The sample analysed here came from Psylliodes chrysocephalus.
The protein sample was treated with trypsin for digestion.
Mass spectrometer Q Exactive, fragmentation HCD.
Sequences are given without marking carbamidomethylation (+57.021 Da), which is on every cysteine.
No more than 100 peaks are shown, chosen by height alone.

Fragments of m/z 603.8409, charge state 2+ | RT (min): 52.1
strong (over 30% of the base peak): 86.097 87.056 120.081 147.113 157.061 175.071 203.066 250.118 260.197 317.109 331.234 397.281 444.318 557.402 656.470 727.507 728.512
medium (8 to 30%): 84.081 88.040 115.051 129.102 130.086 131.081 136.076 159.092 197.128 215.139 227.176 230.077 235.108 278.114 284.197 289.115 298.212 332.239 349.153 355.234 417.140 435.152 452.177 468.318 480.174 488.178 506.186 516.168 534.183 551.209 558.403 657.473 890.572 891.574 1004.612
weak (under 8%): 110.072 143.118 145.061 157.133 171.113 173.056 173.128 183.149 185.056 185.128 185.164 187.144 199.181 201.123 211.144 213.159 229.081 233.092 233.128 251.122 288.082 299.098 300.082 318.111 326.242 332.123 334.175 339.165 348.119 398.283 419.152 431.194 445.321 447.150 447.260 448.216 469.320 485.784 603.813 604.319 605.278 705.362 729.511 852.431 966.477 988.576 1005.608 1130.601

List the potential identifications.
SDNYAVIIALK
Match probability: 99%
Alternatives: none

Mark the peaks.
{"84.08": "K-NH3 immonium", "86.10": "L/I immonium", "87.06": "N immonium", "88.04": "D immonium", "129.10": "y1-H2O", "130.09": "y1-NH3", "136.08": "Y immonium", "143.12": "int. AV-CO", "147.11": "y1", "157.13": "int. IA-CO", "171.11": "int. AV", "175.07": "a2", "185.06": "b2-H2O", "185.13": "int. IA", "185.16": "int. VI-CO", "199.18": "int. II-CO", "203.07": "b2", "213.16": "int. VI", "227.18": "int. II", "230.08": "int. DN", "235.11": "int. YA", "250.12": "int. NY-CO", "251.12": "int. NY-CO isotope", "260.20": "y2", "278.11": "int. NY", "284.20": "int. AVI", "289.12": "a3", "298.21": "int. IIA", "299.10": "b3-H2O", "300.08": "b3-NH3", "317.11": "b3", "318.11": "b3 isotope", "326.24": "int. VII", "331.23": "y3", "332.24": "y3 isotope", "334.18": "int. YAV", "349.15": "int. NYA", "397.28": "int. AVII", "398.28": "int. AVII isotope", "444.32": "y4", "445.32": "y4 isotope", "447.26": "int. YAVI", "448.22": "int. NYAV", "452.18": "a4", "480.17": "b4", "534.18": "b5-NH3", "551.21": "b5", "557.40": "y5", "558.40": "y5 isotope", "656.47": "y6", "657.47": "y6 isotope", "727.51": "y7", "728.51": "y7 isotope", "729.51": "y7 2nd isotope", "890.57": "y8", "891.57": "y8 isotope", "1004.61": "y9", "1005.61": "y9 isotope"}

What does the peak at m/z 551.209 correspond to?
m/z 551.209 is assigned as b5, that is, the first 5 residues (SDNYA), charge 1+.

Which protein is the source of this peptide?
Proteasome subunit alpha type (PSYICH_LOCUS2508, A0A9P0G5Y6), residues 40 to 50.

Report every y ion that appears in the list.
y1, y2, y3, y4, y5, y6, y7, y8 and y9.

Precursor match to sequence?
Calculated m/z: 603.8401; error: +1.4 ppm.